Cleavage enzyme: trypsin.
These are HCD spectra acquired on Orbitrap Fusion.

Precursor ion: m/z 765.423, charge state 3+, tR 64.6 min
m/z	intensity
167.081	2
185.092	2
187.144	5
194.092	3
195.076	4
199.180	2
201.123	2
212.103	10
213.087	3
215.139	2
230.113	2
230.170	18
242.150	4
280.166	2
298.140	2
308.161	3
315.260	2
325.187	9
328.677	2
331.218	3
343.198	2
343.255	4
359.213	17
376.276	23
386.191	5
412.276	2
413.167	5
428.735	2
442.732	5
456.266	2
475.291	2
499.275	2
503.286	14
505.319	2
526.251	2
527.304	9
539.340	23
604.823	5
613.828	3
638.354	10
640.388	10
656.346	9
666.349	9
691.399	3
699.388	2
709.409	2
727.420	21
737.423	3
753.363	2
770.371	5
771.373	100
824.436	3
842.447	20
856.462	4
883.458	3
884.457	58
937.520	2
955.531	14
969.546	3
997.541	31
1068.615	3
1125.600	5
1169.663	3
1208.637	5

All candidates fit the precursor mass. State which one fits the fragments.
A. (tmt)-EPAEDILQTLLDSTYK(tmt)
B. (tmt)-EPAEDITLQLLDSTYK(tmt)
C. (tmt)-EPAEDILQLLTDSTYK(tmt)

Selected: A, (tmt)-EPAEDILQTLLDSTYK(tmt). For the b and y ions, the match counts are 16 for A, 13 for B and 14 for C.

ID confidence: 99%
What each peak is: 187.144 = int TL-CO, 212.103 = int QT-H2O, 215.139 = int TL, 230.113 = int QT, 230.170 = whole tag, 242.150 = int LQ, 298.140 = int PAE, 325.187 = int LQT-H2O, 331.218 = a1, 343.198 = int LQT, 359.213 = b1, 376.276 = y1, 413.167 = int PAED, 456.266 = b2, 526.251 = int PAEDI, 527.304 = b3, 539.340 = y2, 640.388 = y3, 656.346 = b4, 709.409 = y4-H2O, 727.420 = y4, 753.363 = b5-H2O, 771.373 = b5, 824.436 = y5-H2O, 842.447 = y5, 856.462 = a6, 884.457 = b6, 937.520 = y6-H2O, 955.531 = y6, 969.546 = a7, 997.541 = b7, 1068.615 = y7, 1125.600 = b8, 1169.663 = y8, 1208.637 = b9-H2O